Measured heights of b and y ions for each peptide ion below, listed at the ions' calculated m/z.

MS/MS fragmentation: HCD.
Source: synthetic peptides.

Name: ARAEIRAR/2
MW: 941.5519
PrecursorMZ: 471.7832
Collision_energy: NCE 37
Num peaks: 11
175.1190 100 y1
228.1455 9 b2
246.1561 5 y2
349.2088 7 b6^2
358.2141 27 y6^2
428.2252 21 b4
515.3412 7 y4
541.3093 5 b5
697.4104 8 b6
715.4210 14 y6
768.4475 8 b7

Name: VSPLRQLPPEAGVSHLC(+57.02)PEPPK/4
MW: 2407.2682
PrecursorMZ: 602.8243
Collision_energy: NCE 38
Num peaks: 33
147.1128 10 y1
171.1128 2 y3^2
187.1077 18 b2
244.1656 37 y2
284.1605 3 b3
341.2183 100 y3
397.7478 4 b7^2
446.2742 1 b8^2
489.2473 4 y8^2
506.5854 1 y14^3
532.7633 5 y9^2
538.9363 6 y15^3
553.3456 5 b5
567.3137 10 y5
610.8082 3 y11^2
623.3511 2 b12^2
646.3268 7 y12^2
681.4042 14 b6
710.8481 3 y13^2
722.3773 1 b20^3
727.3444 12 y6
741.3965 4 y20^3
759.3745 12 y14^2
794.4883 19 b7
807.9009 7 y15^2
840.4284 9 y7
977.4873 6 y8
1064.5193 10 y9
1163.5878 1 y10
1220.6093 3 y11
1245.6949 3 b12
1291.6464 3 y12
1517.7417 1 y14

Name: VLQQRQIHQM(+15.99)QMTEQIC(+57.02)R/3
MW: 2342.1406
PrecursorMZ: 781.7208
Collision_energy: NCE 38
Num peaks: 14
175.1190 55 y1
213.1598 9 b2
335.1496 18 y2
448.2337 7 y3
502.2934 31 b8^2
566.3227 49 b9^2
576.2922 23 y4
625.3780 10 b5
705.3348 25 y5
753.4366 25 b6
806.3825 36 y6
866.5207 52 b7
884.4351 100 b14^2
1003.5796 42 b8